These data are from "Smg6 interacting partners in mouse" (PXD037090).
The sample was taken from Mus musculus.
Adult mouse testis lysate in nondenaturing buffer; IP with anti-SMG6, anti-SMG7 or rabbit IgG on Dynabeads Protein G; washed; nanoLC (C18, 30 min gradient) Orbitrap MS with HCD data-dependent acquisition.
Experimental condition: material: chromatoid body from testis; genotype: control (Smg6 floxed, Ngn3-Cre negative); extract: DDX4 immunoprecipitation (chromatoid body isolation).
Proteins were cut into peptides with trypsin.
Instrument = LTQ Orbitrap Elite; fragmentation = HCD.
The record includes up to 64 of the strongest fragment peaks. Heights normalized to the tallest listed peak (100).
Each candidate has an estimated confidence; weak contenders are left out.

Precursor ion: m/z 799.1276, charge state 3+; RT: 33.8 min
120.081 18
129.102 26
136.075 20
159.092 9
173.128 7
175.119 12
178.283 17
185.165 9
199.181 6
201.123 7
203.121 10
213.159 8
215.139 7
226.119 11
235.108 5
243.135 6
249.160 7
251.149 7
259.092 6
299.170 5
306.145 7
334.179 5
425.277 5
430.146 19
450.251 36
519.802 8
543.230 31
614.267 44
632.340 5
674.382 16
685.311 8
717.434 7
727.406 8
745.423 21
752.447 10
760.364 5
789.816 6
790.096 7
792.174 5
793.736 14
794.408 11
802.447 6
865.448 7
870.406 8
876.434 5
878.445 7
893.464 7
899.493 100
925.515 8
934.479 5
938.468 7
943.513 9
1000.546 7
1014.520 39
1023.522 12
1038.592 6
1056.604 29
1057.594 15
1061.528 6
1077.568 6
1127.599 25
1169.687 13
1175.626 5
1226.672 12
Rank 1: LYGIQGIPTLIVLDPQGEVITR (confidence 99%)
Modified residues: none
Molecular formula: C110H183N27O32
Precursor error: +3.6 ppm
Explained intensity: 50%
Cleavages seen: 11 of 21
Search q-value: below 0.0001
Protein match: Nucleoredoxin (Nxn, P97346)
Protein positions: 269-290
Neutral mass: 2394.361 Da
Order not fixed by the main ion series: L1-G3, I4-G6, P8-L10, G17-T21
Annotation: immonium Y (136.075); y1+ (175.119); internal-IV-CO (185.165); internal-IV (213.159); internal-TL (215.139); internal-PQ (226.119); a2+ (249.160); internal-GIQ (299.170); b3+ (334.179); internal-IPTL (425.277); y8++ (450.251); b6+ (632.340); y6+ (674.382); b7-H2O+ (727.406); b7+ (745.423); y7+ (802.447); y8+ (899.493); b9-H2O+ (925.515); y9+ (1014.520); b10-H2O+ (1038.592); b10+ (1056.604); y10+ (1127.599); b11+ (1169.687); y11+ (1226.672)